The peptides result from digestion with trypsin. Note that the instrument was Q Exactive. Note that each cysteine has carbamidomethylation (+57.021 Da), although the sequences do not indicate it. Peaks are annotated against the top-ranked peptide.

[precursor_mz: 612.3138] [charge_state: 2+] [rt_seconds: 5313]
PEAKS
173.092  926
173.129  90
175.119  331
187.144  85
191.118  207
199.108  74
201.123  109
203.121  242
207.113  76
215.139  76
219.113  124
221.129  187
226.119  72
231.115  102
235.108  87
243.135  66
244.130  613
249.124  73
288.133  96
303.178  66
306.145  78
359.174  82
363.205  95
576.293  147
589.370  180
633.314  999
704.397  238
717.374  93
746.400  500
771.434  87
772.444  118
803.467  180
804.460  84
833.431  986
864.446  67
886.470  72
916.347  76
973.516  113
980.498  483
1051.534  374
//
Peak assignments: 173.092 -> b2, 173.129 -> int. SI-CO, 175.119 -> y1, 191.118 -> int. AF-CO, 201.123 -> int. SI, 207.113 -> int. FS-CO, 219.113 -> int. AF, 226.119 -> b3-H2O, 235.108 -> int. FS, 244.130 -> b3, 288.133 -> int. AFS-H2O, 303.178 -> y2, 306.145 -> int. AFS, 576.293 -> y4, 633.314 -> y5, 746.400 -> y6, 833.431 -> y7, 980.498 -> y8, 1051.534 -> y9
Proposed peptides:
#1 TAAFSIGCLQR (99%)
Modified residues: only the fixed ones
Calculated mass: 1222.6128 Da
Cleavages seen: 8 of 10
Measured neutral mass: 1222.613 Da
Order not shown by the fragments: T1-A2, C8-L9